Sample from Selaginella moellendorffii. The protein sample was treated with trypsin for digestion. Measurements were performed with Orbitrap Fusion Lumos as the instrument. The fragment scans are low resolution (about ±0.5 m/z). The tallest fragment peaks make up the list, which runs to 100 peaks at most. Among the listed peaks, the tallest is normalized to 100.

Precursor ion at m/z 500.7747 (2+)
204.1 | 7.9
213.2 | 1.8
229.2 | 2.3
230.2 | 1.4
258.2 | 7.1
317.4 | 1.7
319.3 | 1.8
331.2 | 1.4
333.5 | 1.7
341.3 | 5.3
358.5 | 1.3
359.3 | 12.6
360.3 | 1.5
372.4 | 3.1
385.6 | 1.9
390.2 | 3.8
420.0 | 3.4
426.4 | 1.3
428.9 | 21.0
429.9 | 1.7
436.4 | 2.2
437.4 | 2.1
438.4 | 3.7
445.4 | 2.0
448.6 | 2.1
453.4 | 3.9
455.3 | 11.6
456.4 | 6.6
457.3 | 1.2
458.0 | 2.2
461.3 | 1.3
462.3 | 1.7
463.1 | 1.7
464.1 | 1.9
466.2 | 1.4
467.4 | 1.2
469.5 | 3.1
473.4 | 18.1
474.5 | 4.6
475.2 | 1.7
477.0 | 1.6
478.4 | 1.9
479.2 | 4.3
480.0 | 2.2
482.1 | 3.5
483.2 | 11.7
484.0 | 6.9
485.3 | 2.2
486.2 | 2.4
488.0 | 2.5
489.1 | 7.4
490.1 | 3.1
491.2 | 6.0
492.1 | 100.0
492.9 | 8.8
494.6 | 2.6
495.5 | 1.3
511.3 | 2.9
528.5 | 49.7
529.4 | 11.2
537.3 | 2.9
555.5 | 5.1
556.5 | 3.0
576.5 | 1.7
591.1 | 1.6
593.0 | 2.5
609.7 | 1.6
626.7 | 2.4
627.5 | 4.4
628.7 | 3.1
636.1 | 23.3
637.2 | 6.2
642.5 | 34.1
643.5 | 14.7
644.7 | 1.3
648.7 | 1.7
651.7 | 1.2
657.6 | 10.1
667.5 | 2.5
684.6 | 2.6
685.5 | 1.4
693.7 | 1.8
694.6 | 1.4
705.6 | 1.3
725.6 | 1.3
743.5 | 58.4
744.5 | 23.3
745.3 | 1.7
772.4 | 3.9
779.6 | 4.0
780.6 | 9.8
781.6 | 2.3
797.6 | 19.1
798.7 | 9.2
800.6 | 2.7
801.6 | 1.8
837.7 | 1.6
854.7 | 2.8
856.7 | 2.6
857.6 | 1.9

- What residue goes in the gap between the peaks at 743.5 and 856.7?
  The gap comes to 113.2. The residue that fits is leucine or isoleucine (L/I), residue mass 113.1.

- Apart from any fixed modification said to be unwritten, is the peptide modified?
  Modifications to report: none.

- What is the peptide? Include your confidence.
  SGLTNPNIGK
Conf.: firm, 99%

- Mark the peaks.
  258.2 (b3), 341.3 (b4-H2O), 359.3 (b4), 360.3 (b4 M+1), 428.9 (y8^2+), 455.3 (b5-H2O), 473.4 (b5), 474.5 (b5 M+1), 492.1 (precursor-H2O^2+), 528.5 (y5), 529.4 (y5 M+1), 642.5 (y6), 643.5 (y6 M+1), 667.5 (b7-NH3), 684.6 (b7), 685.5 (b7 M+1), 743.5 (y7), 744.5 (y7 M+1), 779.6 (b8-H2O), 780.6 (b8-NH3), 781.6 (b8-NH3 M+1), 797.6 (b8), 798.7 (b8 M+1), 854.7 (b9), 856.7 (y8)

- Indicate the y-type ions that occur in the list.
  y5, y6, y7 and y8.